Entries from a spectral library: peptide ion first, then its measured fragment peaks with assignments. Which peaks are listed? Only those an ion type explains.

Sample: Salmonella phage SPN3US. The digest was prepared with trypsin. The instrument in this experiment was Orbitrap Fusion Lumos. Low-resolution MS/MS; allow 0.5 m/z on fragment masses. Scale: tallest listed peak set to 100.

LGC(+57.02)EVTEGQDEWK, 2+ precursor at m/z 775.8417
129.16 [15] [y1-H2O]
147.12 [16] [y1]
159.06 [14] [W immonium]
171.14 [12] [b2]
303.21 [15] [a3]
316.24 [7] [y2-NH3]
331.18 [35] [b3]
333.24 [35] [y2]
432.23 [8] [a4]
444.31 [12] [y3-H2O]
446.20 [13] [y7²⁺]
460.17 [21] [b4]
462.23 [12] [y3]
531.28 [13] [a5]
541.26 [7] [b5-H2O]
559.23 [13] [b5]
577.26 [19] [y4]
642.27 [8] [b6-H2O]
660.23 [10] [b6]
690.78 [9] [y11²⁺]
744.33 [8] [y6-H2O]
762.36 [48] [y6]
873.35 [7] [y7-H2O]
891.44 [29] [y7]
992.42 [100] [y8]
993.43 [13] [y8 isotope]
1091.50 [35] [y9]
1220.49 [15] [y10]
Estimated confidence: 99%

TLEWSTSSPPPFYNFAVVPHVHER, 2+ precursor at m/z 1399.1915
159.07 [9] [W immonium]
175.11 [13] [y1]
187.09 [8] [a2]
215.22 [11] [b2]
304.26 [6] [y2]
316.16 [6] [a3]
344.22 [16] [b3]
441.23 [35] [y3]
442.28 [5] [y3 isotope]
502.26 [6] [a4]
530.22 [13] [b4]
540.32 [13] [y4]
677.39 [5] [y5]
774.35 [100] [y6]
775.30 [30] [y6 isotope]
856.81 [9] [y14²⁺]
873.36 [24] [y7]
905.43 [18] [y15²⁺]
953.81 [100] [y16²⁺]
972.49 [7] [y8]
1043.57 [9] [y9]
Estimated confidence: 99%

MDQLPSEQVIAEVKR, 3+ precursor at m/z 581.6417
157.13 [52] [y1-H2O]
175.15 [68] [y1]
247.14 [25] [b2]
303.24 [22] [y2]
375.24 [48] [b3]
575.72 [32] [precursor-H2O³⁺]
602.37 [44] [y5]
619.51 [21] [y11-H2O²⁺]
628.47 [100] [y11²⁺]
685.00 [40] [y12²⁺]
715.45 [57] [y6]
814.56 [28] [y7]
Estimated confidence: 99%

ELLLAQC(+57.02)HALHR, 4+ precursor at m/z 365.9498
110.07 [77] [H immonium]
175.12 [96] [y1]
215.21 [61] [a2]
225.19 [31] [b2-H2O]
243.10 [35] [b2]
294.22 [60] [y2-H2O]
312.20 [46] [y2]
397.44 [52] [y6²⁺]
425.28 [42] [y3]
496.51 [100] [y4]
522.34 [28] [b5-H2O]
633.39 [59] [y5]
634.45 [31] [y5 isotope]
793.41 [24] [y6]
Estimated confidence: 99%